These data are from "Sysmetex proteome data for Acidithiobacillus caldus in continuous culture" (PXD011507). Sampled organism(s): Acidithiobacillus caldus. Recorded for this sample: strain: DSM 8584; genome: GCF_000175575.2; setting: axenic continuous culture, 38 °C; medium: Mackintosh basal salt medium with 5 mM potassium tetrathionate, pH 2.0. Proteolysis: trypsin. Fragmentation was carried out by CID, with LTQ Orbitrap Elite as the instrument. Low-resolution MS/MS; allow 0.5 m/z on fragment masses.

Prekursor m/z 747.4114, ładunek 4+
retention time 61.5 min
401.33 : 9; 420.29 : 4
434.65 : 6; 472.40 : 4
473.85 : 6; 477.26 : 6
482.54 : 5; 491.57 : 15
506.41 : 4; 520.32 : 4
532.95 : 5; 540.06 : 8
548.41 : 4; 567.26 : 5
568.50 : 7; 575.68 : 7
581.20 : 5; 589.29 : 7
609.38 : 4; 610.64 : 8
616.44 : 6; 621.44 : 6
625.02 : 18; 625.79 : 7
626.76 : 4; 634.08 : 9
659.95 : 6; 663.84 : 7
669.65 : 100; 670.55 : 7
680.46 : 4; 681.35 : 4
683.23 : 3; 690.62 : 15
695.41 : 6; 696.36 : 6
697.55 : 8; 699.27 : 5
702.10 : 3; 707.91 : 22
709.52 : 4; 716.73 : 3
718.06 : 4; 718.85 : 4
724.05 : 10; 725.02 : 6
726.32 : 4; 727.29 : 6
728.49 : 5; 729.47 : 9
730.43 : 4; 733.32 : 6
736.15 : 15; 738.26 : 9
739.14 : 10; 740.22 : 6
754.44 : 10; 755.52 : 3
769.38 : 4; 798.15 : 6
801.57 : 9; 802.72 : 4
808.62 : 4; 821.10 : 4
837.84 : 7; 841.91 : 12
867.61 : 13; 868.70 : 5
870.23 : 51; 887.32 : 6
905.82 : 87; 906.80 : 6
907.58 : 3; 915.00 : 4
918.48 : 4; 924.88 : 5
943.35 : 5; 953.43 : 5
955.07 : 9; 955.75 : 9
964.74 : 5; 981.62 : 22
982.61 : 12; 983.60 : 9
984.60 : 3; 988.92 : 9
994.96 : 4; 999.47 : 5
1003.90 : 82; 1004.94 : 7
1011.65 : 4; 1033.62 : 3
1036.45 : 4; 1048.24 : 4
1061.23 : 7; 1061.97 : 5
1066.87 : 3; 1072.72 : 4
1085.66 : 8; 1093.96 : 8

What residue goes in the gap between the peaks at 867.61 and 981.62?
The two peaks differ by 114.01; this matches asparagine (N), residue mass 114.04.

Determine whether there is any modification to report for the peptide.
None to report.

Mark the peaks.
y19+++ 669.65 | y17++ 905.82 | y19++ 1003.90 | y16++ 870.23 | b10 981.62 | b13++ 625.02 | b10++ 491.57 | b9 867.61 | b10 13C 982.61 | y15++ 841.91 | b8 or b16++ 754.44 | b20++ 988.92 | y7++ 401.33 | y7 801.57 | y11++ 634.08 | y18++ 955.07 | b7 697.55 | b11++ 540.06 | b9 13C 868.70 | y7 13C 802.72 | y4 520.32 | y9 1011.65

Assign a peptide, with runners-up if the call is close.
1. AIRDAGLGLNPVAGSDNVRVPLPALSEER (prob. 0.99)